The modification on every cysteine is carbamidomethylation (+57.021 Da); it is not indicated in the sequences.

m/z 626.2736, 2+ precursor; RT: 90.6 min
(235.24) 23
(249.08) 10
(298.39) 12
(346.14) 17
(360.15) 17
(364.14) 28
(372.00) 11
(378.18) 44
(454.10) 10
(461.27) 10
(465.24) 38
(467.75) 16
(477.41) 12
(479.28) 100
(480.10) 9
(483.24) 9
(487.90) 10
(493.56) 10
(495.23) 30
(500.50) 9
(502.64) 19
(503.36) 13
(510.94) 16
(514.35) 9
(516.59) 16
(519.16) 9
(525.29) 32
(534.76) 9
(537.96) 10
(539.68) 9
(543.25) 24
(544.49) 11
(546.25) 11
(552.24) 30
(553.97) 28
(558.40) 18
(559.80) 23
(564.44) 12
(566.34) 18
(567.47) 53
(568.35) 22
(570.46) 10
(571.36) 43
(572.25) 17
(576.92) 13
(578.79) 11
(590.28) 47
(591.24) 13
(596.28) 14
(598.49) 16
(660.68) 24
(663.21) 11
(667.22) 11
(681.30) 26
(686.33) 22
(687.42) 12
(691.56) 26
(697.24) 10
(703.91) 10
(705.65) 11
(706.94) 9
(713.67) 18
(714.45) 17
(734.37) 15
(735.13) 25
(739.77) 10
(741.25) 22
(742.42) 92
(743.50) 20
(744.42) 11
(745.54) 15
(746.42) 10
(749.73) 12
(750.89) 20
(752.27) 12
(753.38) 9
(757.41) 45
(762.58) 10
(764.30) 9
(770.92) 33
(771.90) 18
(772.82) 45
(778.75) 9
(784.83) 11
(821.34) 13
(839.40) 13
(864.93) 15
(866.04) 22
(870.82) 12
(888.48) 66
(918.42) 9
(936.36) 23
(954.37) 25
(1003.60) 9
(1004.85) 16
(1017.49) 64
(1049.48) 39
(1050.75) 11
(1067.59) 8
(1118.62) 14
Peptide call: AILDSADAMETD - confident
Modifications: none; Intensity explained: 26%; Cleavages seen: 10 of 11; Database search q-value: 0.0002; Order not fixed by the main ion series: A1-I2
What each peak is:
y2: 235.24
b3: 298.39
y3-18: 346.14
y3: 364.14
y4: 495.23
y5: 566.34
b6: 571.36
b6 M+1: 572.25
y6: 681.30
b7: 686.33
b7 M+1: 687.42
y7: 752.27
b8: 757.41
y8-18: 821.34
y8: 839.40
b9: 888.48
y9-18: 936.36
y9: 954.37
b10: 1017.49
y10: 1067.59
b11: 1118.62

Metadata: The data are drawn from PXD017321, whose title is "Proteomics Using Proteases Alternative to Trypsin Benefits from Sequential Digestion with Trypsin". Taxon: Schizosaccharomyces pombe OY26. Measured on LTQ Orbitrap Elite (CID). Fragment tolerance: 0.5 m/z.